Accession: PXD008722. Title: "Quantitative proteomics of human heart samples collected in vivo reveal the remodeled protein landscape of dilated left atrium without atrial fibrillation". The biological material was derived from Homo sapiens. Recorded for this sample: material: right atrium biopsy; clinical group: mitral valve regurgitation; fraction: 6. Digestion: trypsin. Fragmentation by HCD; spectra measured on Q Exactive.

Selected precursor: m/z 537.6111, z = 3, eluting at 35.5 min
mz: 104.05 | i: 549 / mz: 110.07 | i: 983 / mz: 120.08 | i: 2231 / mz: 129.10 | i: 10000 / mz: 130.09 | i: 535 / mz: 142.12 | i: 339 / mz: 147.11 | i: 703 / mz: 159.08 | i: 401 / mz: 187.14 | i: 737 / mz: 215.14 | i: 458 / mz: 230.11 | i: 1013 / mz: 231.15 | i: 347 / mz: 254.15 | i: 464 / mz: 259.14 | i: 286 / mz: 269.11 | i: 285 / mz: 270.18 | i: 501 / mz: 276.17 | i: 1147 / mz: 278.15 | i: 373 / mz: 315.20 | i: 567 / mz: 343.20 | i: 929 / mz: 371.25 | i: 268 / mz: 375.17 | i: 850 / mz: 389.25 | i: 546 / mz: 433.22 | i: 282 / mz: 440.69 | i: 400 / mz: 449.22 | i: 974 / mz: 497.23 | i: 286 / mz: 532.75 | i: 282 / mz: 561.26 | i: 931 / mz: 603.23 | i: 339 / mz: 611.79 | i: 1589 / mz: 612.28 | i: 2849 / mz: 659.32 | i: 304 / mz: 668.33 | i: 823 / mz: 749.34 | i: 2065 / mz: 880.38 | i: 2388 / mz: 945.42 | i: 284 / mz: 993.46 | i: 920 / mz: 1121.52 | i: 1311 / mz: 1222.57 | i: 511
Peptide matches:
1. LTGAIMHYGNMKFK, 0.55
2. LTGAIM[+15.9949]HFGNMKFK, 0.30
Another sequence also explains some of the peaks.
Neutral mass: 1609.811 Da
Fragment ions (best match):
mz: 104.05 | i: 549 | ion: immonium M / mz: 110.07 | i: 983 | ion: immonium H / mz: 120.08 | i: 2231 | ion: immonium F / mz: 129.10 | i: 10000 | ion: y1-H2O / mz: 130.09 | i: 535 | ion: y1-NH3 / mz: 142.12 | i: 339 | ion: unknown / mz: 147.11 | i: 703 | ion: y1 / mz: 159.08 | i: 401 | ion: unknown / mz: 187.14 | i: 737 | ion: a2 / mz: 215.14 | i: 458 | ion: b2 / mz: 230.11 | i: 1013 | ion: unknown / mz: 231.15 | i: 347 | ion: unknown / mz: 254.15 | i: 464 | ion: b3-H2O / mz: 259.14 | i: 286 | ion: unknown / mz: 269.11 | i: 285 | ion: unknown / mz: 270.18 | i: 501 | ion: unknown / mz: 276.17 | i: 1147 | ion: y2-H2O / mz: 278.15 | i: 373 | ion: unknown / mz: 315.20 | i: 567 | ion: a4 / mz: 343.20 | i: 929 | ion: b4 / mz: 371.25 | i: 268 | ion: unknown / mz: 375.17 | i: 850 | ion: unknown / mz: 389.25 | i: 546 | ion: unknown / mz: 433.22 | i: 282 | ion: unknown / mz: 440.69 | i: 400 | ion: unknown / mz: 449.22 | i: 974 | ion: unknown / mz: 497.23 | i: 286 | ion: unknown / mz: 532.75 | i: 282 | ion: unknown / mz: 561.26 | i: 931 | ion: unknown / mz: 603.23 | i: 339 | ion: unknown / mz: 611.79 | i: 1589 | ion: unknown / mz: 612.28 | i: 2849 | ion: unknown / mz: 659.32 | i: 304 | ion: b12^2 / mz: 668.33 | i: 823 | ion: unknown / mz: 749.34 | i: 2065 | ion: unknown / mz: 880.38 | i: 2388 | ion: unknown / mz: 945.42 | i: 284 | ion: unknown / mz: 993.46 | i: 920 | ion: unknown / mz: 1121.52 | i: 1311 | ion: unknown / mz: 1222.57 | i: 511 | ion: unknown